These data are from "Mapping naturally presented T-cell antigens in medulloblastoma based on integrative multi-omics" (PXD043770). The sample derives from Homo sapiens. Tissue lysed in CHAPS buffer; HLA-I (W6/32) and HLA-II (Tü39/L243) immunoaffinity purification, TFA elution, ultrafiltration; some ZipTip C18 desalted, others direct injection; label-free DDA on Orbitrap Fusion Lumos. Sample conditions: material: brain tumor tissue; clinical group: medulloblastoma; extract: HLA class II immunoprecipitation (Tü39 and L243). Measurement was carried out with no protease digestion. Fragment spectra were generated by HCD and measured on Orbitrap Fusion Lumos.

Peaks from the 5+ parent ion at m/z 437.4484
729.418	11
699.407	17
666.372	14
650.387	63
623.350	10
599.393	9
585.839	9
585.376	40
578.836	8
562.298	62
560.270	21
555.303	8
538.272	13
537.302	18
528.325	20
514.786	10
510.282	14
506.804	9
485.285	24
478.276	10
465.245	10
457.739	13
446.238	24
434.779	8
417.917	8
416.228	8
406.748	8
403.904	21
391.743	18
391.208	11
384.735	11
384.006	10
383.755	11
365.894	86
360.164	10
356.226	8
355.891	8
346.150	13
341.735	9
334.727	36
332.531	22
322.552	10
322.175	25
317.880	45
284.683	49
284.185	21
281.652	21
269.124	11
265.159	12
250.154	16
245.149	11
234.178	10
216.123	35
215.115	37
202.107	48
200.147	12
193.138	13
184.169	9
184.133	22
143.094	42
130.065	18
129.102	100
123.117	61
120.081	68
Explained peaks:
ion	m/z
immonium F	120.081
b3	391.208
y8^2	457.739
a4	510.282
b8^2	514.786
b4	538.272
b9^2	578.836
y5	623.350
b5	666.372
Best candidate: RFSFKKSFKLSGFSFKKN
Est. probability: 90%
Chemical formula: C105H159N27O24; Calculated monoisotopic mass: 2182.2051 Da; Cleavages seen: 7 of 17; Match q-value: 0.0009; Source protein: Myristoylated alanine-rich C-kinase substrate (MARCKS, P29966); Species: Homo sapiens